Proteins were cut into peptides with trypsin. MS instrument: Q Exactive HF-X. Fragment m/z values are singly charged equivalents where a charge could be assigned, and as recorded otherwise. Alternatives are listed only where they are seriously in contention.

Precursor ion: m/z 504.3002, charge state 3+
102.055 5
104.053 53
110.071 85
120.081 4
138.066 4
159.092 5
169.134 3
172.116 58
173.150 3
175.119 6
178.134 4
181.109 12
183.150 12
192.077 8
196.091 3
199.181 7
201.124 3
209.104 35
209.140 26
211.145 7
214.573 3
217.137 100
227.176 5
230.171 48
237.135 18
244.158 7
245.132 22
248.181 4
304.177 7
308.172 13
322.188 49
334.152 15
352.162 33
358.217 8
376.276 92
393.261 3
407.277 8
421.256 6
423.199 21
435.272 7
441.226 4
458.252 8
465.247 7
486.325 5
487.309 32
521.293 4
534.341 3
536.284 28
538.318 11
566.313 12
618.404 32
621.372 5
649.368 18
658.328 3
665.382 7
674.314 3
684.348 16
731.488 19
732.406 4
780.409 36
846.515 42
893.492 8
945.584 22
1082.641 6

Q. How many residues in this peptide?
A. Residue count: 11.

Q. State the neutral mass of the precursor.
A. Take the m/z, subtract 1.00728, multiply what remains by 3, and you get 1509.879 Da.

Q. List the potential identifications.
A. MLLAHVDLIEK(tmt), probability 99%

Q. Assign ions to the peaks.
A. 102.055 [Imm-E] | 104.053 [Imm-M] | 110.071 [Imm-H] | 181.109 [int. AH-CO] | 199.181 [int. LL-CO] | 209.104 [int. AH] | 209.140 [int. HV-CO] | 217.137 [a2] | 227.176 [int. LL] | 230.171 [cleaved tag] | 237.135 [int. HV] | 244.158 [y2-H2O++] | 245.132 [b2] | 308.172 [int. AHV] | 322.188 [int. LAH] | 352.162 [int. HVD] | 358.217 [b3] | 376.276 [y1] | 421.256 [int. LAHV] | 423.199 [int. AHVD] | 435.272 [int. LLAH] | 465.247 [int. HVDL] | 487.309 [y2-H2O] | 538.318 [a5] | 566.313 [b5] | 618.404 [y3] | 665.382 [b6] | 731.488 [y4] | 780.409 [b7] | 846.515 [y5] | 893.492 [b8] | 945.584 [y6] | 1082.641 [y7]

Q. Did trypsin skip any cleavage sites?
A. No missed cleavages.

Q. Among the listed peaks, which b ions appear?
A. b2, b3, b5, b6, b7 and b8.

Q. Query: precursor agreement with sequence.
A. The theoretical value, m/z 504.3003, yields a relative error of -0.3 ppm.

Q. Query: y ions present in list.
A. y1, y3, y4, y5, y6 and y7.